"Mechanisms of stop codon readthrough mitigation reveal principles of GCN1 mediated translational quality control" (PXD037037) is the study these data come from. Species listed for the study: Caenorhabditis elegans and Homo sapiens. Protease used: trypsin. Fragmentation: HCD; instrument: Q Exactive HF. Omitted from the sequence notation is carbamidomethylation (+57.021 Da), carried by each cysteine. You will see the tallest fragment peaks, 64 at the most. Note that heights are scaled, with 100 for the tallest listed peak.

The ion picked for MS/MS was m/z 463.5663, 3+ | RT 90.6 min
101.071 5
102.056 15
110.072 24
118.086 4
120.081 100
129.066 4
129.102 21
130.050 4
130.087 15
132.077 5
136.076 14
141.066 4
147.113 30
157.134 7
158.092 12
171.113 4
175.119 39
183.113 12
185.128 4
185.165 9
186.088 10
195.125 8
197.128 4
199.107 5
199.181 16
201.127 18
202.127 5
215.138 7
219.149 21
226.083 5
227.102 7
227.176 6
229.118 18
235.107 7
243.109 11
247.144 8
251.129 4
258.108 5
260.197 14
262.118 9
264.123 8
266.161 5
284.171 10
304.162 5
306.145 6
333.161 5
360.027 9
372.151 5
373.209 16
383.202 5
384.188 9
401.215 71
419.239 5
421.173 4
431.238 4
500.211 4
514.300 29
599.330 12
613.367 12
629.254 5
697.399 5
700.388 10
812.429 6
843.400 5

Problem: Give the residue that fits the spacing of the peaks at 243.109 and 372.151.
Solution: Difference 129.042, in line with glutamate (E) (residue mass 129.043).

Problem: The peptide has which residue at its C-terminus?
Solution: Arginine (R)

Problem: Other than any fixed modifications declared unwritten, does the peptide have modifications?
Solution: Negative.

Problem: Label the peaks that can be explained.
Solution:
- 101.071: immonium Q
- 102.056: immonium E
- 120.081: immonium F
- 129.066: GA internal
- 158.092: y1-NH3
- 175.119: y1
- 199.107: PE-CO internal
- 219.149: FV-CO internal
- 226.083: b2-NH3
- 227.102: PE internal
- 243.109: b2
- 247.144: FV internal
- 258.108: QE internal
- 304.162: y2
- 372.151: b3
- 383.202: y3-H2O
- 384.188: y3-NH3
- 401.215: y3
- 500.211: b5
- 514.300: y4
- 613.367: y5
- 629.254: b6

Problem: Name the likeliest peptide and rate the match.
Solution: NQEGAEFVIPER 99%

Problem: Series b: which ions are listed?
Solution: b2, b3, b5 and b6.

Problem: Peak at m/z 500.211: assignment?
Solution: m/z 500.211: b5, the first 5 residues (NQEGA), charge 1+.

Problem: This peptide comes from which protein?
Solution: Protein F37C4.5 (F37C4.5, O44400, Caenorhabditis elegans), residues 78 to 89.